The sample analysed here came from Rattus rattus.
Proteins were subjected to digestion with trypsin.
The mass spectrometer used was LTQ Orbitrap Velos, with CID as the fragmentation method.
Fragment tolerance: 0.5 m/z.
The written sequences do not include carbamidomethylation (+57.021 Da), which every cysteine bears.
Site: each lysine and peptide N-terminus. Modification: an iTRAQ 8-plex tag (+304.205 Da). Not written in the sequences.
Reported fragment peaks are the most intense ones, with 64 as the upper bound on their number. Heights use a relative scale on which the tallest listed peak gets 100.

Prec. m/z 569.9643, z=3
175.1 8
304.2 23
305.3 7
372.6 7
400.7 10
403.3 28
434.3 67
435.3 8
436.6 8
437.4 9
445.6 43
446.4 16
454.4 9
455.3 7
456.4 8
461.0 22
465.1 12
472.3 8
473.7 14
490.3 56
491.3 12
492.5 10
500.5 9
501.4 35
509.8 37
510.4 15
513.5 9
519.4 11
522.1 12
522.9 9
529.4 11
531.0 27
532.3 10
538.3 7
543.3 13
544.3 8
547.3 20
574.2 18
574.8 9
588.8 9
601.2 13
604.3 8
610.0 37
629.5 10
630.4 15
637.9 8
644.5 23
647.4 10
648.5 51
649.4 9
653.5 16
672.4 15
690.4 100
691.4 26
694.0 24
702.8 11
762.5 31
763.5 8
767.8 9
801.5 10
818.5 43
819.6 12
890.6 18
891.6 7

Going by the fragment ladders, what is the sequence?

Precursor at m/z 569.9643 and 3+, hence neutral mass 1706.871 Da.

y ions read from the C-terminal end; the starting point is water plus a proton (19.018):
y1 175.1: +156.1 = R
y2 304.2: +129.1 = E
y3 403.3: +99.1 = V
y4 490.3: +87.0 = S
y6 690.4: +200.1 = possibly A + E, or L/I + S, or T + V
y7 818.5: +128.1 = Q
From the last y ion to the whole peptide (MH+): 889.4 = a gap of unknown composition

Start at 1.007 (a proton) and follow the b series from the N-terminus:
b1 434.3: +433.3 = E with the terminal +304.21
b3 648.5: +214.2 = possibly D + V, or L/I + T
b4 762.5: +114.0 = N
b5 890.6: +128.1 = Q

Combined: E(214.2 Da)NQQ(200.1 Da)SVER. These steps give only the mass of each gap.

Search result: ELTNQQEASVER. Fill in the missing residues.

LT accounts for the 214.2 gap (calc. 214.132).
EA accounts for the 200.1 gap (calc. 200.080).
Whole peptide: calculated 1706.874 Da, measured 1706.871.

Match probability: 0.99
What each peak is:
| m/z | ion |
|---|---|
| 175.1 | y(1) |
| 304.2 | y(2) |
| 403.3 | y(3) |
| 490.3 | y(4) |
| 690.4 | y(6) |
| 818.5 | y(7) |
| 531.0 | y(9)++ |
| 637.9 | y(11)++ |
| 434.3 | b(1) |
| 648.5 | b(3) |
| 762.5 | b(4) |
| 890.6 | b(5) |
| 509.8 | b(6)++ |
| 610.0 | b(8)++ |
| 653.5 | b(9)++ |
| 472.3 | y(4)-H2O |
| 801.5 | y(7)-NH3 |
| 529.4 | b(2)-H2O |
| 630.4 | b(3)-H2O |
| 644.5 | b(9)-H2O++ |
| 519.4 | a(2) |
| 435.3 | b(1) isotope |
| 491.3 | y(4) isotope |
| 649.4 | b(3) isotope |
| 691.4 | y(6) isotope |
| 763.5 | b(4) isotope |
| 819.6 | y(7) isotope |
| 891.6 | b(5) isotope |